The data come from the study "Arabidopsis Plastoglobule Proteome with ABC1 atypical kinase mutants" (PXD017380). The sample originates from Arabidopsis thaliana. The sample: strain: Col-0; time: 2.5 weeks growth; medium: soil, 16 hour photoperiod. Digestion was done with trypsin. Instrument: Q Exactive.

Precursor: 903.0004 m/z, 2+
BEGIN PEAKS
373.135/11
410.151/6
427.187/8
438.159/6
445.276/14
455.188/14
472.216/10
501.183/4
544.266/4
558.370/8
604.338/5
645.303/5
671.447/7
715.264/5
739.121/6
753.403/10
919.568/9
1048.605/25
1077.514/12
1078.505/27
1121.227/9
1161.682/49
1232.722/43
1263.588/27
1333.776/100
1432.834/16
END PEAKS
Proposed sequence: GSNNVTALETFLLGAVAK
Conf.: confident, 99%
Error: +7.3 ppm
Marked peaks: 445.28 y5; 455.19 b5-NH3; 472.22 b5; 558.37 y6; 671.45 y7; 919.57 y9; 1048.61 y10; 1161.68 y11; 1232.72 y12; 1333.78 y13; 1432.83 y14